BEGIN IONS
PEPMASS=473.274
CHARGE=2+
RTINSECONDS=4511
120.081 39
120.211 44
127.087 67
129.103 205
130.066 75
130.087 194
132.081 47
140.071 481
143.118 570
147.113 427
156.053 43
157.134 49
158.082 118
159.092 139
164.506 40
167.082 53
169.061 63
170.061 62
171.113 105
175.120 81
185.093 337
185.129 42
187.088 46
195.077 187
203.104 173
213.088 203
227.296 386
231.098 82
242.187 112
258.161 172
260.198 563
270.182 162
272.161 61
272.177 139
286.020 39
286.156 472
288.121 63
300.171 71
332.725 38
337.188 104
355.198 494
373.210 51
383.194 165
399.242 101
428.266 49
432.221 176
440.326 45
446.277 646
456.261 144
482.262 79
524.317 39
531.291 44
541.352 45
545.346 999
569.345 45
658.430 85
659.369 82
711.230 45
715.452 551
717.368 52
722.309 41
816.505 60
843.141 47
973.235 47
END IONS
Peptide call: ETGIVWLK, probability 99%
Chemical formula: C45H72N10O12 | Monoisotopic mass: 944.5331 Da | Matched intensity: 65% | Cleavages seen: 7 of 7 | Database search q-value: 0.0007 | Organism: Arabidopsis thaliana | Residues the ladder does not order: none
Identified fragments: 545.346 = y4 | 446.277 = y3 | 143.118 = internal GI-CO | 260.198 = y2 | 715.452 = y6 | 286.156 = internal VW | 147.113 = y1 | 129.103 = y1-H2O | 213.088 = b2-H2O | 130.087 = y1-NH3 | 203.104 = a2 | 258.161 = internal VW-CO | 383.194 = b4-H2O | 270.182 = internal GIV | 456.261 = internal GIVW | 272.177 = internal WL-CO | 159.092 = Imm-W | 242.187 = y2-H2O | 171.113 = internal GI | 399.242 = internal IVW | 658.430 = y5 | 231.098 = b2 | 482.262 = b5-H2O | 300.171 = internal WL | 288.121 = b3 | 272.161 = internal TGI | 816.505 = y7 | 428.266 = y3-H2O

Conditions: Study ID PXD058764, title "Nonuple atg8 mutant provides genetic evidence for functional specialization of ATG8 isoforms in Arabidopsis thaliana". In terms of species, the sample is from Arabidopsis thaliana. Digestion was done with trypsin. Acquisition details: instrument Orbitrap Exploris 480, fragmentation HCD.